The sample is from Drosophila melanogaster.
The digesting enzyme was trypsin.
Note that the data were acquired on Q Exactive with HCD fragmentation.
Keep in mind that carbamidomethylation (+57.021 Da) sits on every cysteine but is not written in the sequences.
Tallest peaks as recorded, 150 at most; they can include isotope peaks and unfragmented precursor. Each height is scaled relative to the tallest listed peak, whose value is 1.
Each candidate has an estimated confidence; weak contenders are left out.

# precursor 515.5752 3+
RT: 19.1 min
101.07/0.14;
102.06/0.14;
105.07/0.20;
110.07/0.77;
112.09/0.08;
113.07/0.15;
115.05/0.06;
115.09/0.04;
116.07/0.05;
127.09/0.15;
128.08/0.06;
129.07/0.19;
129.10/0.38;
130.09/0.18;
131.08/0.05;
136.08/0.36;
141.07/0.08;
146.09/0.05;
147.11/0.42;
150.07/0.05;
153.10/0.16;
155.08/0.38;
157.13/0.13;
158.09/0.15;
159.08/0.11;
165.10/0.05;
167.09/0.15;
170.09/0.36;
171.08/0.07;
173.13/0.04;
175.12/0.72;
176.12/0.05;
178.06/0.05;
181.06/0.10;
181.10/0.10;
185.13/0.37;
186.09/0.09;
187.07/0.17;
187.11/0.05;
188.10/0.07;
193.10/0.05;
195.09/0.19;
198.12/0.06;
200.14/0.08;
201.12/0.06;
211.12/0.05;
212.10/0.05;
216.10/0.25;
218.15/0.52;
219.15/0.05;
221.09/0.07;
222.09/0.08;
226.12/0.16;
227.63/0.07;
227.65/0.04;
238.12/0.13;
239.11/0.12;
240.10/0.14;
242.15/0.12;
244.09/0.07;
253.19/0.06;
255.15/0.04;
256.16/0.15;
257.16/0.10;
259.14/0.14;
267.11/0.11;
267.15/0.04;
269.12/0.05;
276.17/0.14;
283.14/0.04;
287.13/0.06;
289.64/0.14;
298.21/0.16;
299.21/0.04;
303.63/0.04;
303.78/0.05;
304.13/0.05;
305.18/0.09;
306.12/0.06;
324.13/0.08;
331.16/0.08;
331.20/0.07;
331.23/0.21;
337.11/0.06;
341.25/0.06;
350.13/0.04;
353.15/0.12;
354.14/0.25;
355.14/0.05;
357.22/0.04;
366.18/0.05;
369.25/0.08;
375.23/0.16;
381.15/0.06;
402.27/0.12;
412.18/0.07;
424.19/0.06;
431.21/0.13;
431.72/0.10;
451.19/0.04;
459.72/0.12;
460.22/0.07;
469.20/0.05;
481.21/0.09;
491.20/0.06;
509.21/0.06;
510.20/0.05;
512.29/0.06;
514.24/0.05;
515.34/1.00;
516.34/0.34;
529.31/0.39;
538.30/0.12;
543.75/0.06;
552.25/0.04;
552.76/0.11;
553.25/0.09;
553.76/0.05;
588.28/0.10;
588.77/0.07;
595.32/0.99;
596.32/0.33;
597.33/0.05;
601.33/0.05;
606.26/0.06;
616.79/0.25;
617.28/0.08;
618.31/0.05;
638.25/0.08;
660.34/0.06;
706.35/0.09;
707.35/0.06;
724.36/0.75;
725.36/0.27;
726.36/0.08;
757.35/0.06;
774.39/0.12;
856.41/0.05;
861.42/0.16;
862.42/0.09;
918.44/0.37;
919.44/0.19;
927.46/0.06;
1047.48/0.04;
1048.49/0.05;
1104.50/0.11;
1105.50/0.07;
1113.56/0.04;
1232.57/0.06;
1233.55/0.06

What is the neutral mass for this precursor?
With 1.00728 as the proton mass, (m/z − 1.00728) × 3 = 1543.704 Da.

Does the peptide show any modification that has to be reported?
No, nothing to report.

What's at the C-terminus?
Residue: arginine (R).

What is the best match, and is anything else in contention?
GGTPGAGEGHEGYVTR
Confidence: 99%

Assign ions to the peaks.
  102.06 E immonium
  110.07 H immonium
  112.09 R-NH3 immonium
  115.05 b2
  136.08 Y immonium
  158.09 y1-NH3
  175.12 y1
  176.12 y1 isotope
  186.09 int. GAG
  188.10 a3
  216.10 b3
  226.12 int. PGA
  244.09 int. GEG
  259.14 y2-NH3
  276.17 y2
  283.14 int. PGAG
  306.12 int. EGH-H2O
  324.13 int. EGH
  350.13 int. EGY
  357.22 y3-H2O
  375.23 y3
  381.15 int. GEGH
  412.18 int. PGAGE
  431.21 y7++
  431.72 y7++ isotope
  459.72 y8++
  460.22 y8++ isotope
  469.20 int. PGAGEG
  538.30 y4
  543.75 y10-H2O++
  552.76 y10++
  588.28 y11++
  588.77 y11++ isotope
  595.32 y5
  596.32 y5 isotope
  597.33 y5 2nd isotope
  616.79 y12++
  706.35 y6-H2O
  707.35 y6-H2O isotope
  724.36 y6
  725.36 y6 isotope
  726.36 y6 2nd isotope
  861.42 y7
  862.42 y7 isotope
  918.44 y8
  919.44 y8 isotope
  1047.48 y9
  1048.49 y9 isotope
  1104.50 y10
  1105.50 y10 isotope
  1232.57 y12